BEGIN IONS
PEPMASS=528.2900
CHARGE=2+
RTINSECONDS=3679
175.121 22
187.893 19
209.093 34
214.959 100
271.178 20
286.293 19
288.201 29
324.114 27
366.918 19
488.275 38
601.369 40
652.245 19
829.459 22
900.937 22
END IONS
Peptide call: EPDLLAELR
Match confidence: very high
PTMs: none | Chemical formula: C46H78N12O16 | Backbone bonds with an ion: 4 of 8 | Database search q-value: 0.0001 | Source protein: Hydrolase (polX, A0A0U0QKX2) | Location: 73-81 | Organism: Mycobacterium tuberculosis | Neutral mass: 1054.565 Da | Stretches of unproven order: E1-L4, A6-E7
Interpreted peaks: 175.121 [y1], 209.093 [b2-H2O], 271.178 [y2-NH3], 288.201 [y2], 324.114 [b3-H2O], 488.275 [y4], 601.369 [y5]

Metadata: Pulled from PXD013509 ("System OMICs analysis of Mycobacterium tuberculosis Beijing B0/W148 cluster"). Species of origin: Mycobacterium tuberculosis. Recorded for this sample: material: cells; medium: Middlebrook 7H9 with OADC; extract: whole-cell lysate, in-gel trypsin digest. Enzymatic digestion was performed using trypsin. Tandem mass spectra were obtained on Q Exactive.